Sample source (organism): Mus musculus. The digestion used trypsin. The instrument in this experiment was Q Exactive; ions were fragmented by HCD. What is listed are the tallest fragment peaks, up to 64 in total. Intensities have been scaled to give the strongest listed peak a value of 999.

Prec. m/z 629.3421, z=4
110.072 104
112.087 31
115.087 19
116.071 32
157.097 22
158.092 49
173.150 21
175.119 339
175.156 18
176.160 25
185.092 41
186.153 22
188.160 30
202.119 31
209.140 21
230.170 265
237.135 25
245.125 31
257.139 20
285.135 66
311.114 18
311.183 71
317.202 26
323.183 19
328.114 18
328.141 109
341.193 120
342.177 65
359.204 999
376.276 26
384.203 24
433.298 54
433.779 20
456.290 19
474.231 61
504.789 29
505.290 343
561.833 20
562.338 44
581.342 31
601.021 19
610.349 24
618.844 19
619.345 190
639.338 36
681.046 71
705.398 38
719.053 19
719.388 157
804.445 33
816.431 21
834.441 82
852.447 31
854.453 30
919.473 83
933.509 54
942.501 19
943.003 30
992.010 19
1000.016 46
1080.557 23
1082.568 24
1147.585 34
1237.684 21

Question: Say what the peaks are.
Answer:
y1 +R	175.119
y3 +PS	359.204
y4 +D	474.231
y9(2+)	639.338
b1 +(+229.16)-S	317.202
b5(2+)	505.290
b6(2+) +L	561.833
b7 +D	1237.684
b7(2+)	619.345
b9(3+) +FK(+229.16)	581.342
b10(3+) +S	610.349
b12(3+) +PD	681.046
b13(3+) +D	719.388
y1-17	158.092
y2-17	245.125
y3-18	341.193
y3-17	342.177
int(SP-28)	157.097
int(SP)	185.092
int(PDD)	328.114
immonium R-17	112.087
intact tag	230.170

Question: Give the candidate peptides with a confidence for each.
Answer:
#1 (+229.16)-SGK(+229.16)YDLDFK(+229.16)SPDDPSR (near certain)

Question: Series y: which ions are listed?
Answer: y1, y3, y4 and y9.

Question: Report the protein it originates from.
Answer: Alpha-enolase (Eno1, P17182), residues 254 to 269.

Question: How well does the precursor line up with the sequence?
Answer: The theoretical m/z is 629.3415, which gives an error of +0.9 ppm.

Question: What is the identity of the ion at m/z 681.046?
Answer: Ion: b12(3+). m/z: 681.046. Corresponds to the first 12 residues (SGKYDLDFKSPD), charge 3+.